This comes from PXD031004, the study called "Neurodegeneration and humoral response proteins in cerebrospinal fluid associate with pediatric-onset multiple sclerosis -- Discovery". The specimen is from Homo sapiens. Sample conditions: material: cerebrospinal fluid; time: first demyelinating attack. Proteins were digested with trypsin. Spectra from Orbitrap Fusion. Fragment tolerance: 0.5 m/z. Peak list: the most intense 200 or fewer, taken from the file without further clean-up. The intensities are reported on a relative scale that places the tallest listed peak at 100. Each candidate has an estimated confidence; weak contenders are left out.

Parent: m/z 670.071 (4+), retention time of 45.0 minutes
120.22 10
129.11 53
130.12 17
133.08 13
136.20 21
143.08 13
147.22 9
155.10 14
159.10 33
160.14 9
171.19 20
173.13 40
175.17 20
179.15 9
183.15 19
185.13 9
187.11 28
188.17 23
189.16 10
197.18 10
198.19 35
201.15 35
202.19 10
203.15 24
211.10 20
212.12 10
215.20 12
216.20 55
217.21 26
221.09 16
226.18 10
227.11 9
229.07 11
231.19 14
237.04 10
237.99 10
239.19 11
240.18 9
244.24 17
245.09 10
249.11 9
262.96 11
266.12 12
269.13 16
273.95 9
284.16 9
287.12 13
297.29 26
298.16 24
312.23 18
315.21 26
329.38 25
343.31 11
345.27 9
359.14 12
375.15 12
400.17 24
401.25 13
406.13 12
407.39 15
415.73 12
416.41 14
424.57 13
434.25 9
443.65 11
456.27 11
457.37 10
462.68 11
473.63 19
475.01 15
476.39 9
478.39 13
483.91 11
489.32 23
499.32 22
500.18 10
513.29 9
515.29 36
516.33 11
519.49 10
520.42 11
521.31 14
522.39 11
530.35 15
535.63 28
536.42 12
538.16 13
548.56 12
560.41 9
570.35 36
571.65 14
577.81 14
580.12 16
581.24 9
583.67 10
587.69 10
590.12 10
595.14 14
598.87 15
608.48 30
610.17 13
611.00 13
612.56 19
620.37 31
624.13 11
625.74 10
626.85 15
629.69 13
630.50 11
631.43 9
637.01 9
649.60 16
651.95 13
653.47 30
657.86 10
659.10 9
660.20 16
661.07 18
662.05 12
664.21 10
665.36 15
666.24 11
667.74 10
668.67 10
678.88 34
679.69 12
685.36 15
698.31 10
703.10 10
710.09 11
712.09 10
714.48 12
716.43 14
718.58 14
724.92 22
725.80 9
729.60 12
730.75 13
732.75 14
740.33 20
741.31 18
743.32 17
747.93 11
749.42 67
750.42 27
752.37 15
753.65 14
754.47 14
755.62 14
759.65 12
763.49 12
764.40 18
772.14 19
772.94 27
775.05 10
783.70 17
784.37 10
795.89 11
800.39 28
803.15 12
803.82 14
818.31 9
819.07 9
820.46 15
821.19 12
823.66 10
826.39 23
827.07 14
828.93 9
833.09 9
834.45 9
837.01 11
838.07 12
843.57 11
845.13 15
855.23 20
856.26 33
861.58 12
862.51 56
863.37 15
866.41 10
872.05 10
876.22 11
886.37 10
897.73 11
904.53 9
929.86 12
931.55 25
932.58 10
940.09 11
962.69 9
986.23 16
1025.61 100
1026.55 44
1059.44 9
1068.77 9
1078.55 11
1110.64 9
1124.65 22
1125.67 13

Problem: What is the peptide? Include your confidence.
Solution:
1) LSEGASYLDHTFPAEKMDDAVAPGR (confidence 99%)

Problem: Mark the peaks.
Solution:
Imm-F	120.22
Imm-Y	136.20
a2	173.13
y1	175.17
b2	201.15
y4	400.17
y5	499.32
y6	570.35
y13^2	678.88
y7	685.36
b13^2	710.09
y8	800.39
y15^2	803.15
y9	931.55
y9+i	932.58
y10	1059.44
y20^2	1110.64

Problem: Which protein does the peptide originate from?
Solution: Coagulation factor V (F5, P12259), residues 122 to 146.

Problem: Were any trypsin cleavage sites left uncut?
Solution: Missed sites: 1, after K16.